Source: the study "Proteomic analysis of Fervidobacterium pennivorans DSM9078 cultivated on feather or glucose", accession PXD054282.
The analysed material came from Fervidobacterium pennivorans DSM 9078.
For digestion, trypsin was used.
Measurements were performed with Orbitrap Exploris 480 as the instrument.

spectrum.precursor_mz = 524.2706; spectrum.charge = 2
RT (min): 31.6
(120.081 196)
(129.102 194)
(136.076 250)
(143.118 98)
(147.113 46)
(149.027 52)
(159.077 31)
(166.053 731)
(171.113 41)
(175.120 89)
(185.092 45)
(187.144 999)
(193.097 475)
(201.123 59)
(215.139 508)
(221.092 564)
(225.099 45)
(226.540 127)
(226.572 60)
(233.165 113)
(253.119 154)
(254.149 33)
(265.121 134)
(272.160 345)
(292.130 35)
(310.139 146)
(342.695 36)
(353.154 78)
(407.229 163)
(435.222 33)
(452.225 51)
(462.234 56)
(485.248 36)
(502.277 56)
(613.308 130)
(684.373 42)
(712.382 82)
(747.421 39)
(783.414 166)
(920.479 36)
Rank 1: FISHQVAVM(ox) - very strong, 98%
Molecular formula: C47H74N12O13S
Precursor mass error: +4.5 ppm
Share of listed intensity explained: 33%
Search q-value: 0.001
Protein match: Oligopeptide/dipeptide ABC transporter, ATP-binding protein (Ferpe_1836, H9UEE4)
Residues: 225-233
Species: Fervidobacterium pennivorans
Precursor neutral mass: 1046.527 Da
Peptide ends: one end was not made by the enzyme
Residues whose order the peaks leave open: F1-H4
Labelled peaks:
mz,ion
166.053,y1+
272.160,y3-CH4SO+
120.081,imm F
783.414,b7+
265.121,y2+
613.308,b5+
233.165,a2+
712.382,b6+
353.154,internal SHQ
201.123,y2-CH4SO+
452.225,internal SHQV
485.248,b4+
435.222,y4+